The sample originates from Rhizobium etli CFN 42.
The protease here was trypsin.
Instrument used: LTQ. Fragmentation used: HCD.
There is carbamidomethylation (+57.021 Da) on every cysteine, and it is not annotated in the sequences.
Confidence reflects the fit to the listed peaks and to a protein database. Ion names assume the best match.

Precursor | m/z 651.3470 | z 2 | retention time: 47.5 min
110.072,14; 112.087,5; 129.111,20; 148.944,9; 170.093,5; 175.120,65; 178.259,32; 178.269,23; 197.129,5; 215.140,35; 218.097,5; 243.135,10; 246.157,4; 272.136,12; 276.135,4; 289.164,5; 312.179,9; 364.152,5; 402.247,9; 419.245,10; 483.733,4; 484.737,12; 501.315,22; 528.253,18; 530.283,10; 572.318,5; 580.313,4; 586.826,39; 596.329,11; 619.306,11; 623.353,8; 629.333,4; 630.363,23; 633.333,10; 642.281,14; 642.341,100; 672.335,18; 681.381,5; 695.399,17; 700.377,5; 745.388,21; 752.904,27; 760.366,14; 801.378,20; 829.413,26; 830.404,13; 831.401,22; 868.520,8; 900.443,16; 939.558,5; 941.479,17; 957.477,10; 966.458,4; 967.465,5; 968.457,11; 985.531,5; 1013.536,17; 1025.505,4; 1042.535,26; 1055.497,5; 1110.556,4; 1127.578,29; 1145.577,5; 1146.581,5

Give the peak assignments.
175.120 [y1+] | 289.164 [y2+] | 402.247 [y3+] | 501.315 [y4+] | 630.363 [y5+] | 745.388 [y6+] | 530.283 [y9++] | 586.826 [y10++] | 243.135 [b2+] | 672.335 [b6+] | 801.378 [b7+] | 900.443 [b8+] | 1013.536 [b9+] | 1127.578 [b10+] | 272.136 [y2-NH3+] | 941.479 [y8-NH3+] | 1042.535 [y9-NH3+] | 1110.556 [b10-NH3+] | 215.140 [a2+] | 985.531 [a9+] | 642.341 [p-H2O++] | 112.087 [imm R-NH3]

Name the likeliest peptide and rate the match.
EITGRDEVLNR
Certainty: 99%

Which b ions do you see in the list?
b2, b6, b7, b8, b9 and b10.

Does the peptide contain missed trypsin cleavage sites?
Number missed: 1, directly after R5.